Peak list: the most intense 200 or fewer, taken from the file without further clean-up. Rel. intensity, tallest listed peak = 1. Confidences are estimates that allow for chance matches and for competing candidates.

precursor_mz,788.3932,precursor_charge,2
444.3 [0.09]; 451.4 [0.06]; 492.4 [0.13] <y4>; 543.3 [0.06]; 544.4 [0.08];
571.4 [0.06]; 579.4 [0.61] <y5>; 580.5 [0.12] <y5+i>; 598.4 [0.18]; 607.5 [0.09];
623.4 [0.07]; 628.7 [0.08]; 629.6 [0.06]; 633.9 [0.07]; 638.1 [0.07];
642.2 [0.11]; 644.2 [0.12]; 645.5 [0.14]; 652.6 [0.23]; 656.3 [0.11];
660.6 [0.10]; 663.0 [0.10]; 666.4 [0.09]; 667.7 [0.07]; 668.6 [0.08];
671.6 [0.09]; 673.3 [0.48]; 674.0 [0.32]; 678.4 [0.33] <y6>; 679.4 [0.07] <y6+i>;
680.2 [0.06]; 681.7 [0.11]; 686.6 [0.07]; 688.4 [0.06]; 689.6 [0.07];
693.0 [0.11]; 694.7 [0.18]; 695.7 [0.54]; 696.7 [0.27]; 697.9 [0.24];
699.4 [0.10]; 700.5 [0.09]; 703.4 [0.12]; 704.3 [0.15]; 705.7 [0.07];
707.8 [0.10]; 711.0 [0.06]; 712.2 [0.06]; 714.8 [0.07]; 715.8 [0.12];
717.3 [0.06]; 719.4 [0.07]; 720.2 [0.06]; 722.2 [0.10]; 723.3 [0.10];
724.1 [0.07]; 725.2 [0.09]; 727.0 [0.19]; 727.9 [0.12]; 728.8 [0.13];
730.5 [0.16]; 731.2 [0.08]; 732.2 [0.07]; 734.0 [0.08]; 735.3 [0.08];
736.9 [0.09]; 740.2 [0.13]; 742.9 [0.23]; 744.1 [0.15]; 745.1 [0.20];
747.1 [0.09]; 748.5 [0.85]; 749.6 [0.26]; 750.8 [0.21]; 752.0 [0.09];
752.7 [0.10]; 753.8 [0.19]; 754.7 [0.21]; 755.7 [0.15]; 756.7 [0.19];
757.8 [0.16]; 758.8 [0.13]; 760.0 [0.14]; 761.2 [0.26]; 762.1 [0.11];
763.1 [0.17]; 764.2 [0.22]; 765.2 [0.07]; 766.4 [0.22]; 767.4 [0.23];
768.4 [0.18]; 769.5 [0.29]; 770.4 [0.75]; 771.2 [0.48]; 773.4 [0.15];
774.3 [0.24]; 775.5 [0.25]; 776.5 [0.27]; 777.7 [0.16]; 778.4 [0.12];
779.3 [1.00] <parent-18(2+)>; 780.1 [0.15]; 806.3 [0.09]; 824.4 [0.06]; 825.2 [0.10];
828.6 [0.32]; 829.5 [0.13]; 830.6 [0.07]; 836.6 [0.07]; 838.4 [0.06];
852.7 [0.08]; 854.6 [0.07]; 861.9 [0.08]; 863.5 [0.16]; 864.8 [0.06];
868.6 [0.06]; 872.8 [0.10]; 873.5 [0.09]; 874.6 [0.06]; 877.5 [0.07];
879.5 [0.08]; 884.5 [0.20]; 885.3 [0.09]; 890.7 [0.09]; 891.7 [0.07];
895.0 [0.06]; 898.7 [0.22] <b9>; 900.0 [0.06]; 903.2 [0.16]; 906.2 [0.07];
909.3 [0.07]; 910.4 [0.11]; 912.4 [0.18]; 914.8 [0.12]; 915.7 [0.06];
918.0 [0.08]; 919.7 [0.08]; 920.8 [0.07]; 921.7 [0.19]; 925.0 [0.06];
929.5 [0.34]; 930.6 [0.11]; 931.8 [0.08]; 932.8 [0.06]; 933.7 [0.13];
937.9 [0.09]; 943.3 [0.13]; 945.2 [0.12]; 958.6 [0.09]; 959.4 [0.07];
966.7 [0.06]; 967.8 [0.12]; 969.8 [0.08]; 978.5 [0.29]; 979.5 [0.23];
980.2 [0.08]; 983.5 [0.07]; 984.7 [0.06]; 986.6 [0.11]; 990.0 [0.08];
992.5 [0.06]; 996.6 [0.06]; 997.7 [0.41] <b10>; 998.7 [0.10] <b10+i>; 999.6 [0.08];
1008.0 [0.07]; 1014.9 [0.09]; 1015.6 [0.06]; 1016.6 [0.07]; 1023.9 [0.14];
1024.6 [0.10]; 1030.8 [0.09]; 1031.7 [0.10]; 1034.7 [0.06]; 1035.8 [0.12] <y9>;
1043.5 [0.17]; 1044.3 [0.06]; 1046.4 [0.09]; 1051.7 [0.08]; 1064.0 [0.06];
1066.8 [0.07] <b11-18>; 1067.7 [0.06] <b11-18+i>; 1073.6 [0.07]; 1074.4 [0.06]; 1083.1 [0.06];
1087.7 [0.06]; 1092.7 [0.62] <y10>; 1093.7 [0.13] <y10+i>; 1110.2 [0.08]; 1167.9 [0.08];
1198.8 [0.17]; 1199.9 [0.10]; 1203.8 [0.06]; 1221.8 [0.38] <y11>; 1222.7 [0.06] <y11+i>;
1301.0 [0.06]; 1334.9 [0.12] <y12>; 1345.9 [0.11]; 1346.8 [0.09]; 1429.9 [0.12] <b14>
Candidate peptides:
1) VAALEGDELVSTDEK - very strong
Modified residues: none | Monoisotopic mass: 1574.7675 Da | Precursor mass error: +2.7 ppm | Explained intensity: 17% | Bond coverage: 8 of 14 | Precursor neutral mass: 1574.772 Da | Order not shown by the fragments: V1-A3, D7-L9, T12-E14

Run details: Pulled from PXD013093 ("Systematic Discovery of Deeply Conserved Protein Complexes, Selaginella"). The material is from Selaginella moellendorffii. Recorded for this sample: run type: fraction series; material: green tissue; extract: native protein extract, size exclusion chromatography; fraction: SEC fraction 04. enzyme=trypsin. Mass spectrometer: Orbitrap Fusion Lumos. Expect fragment mass errors of up to 0.5 m/z.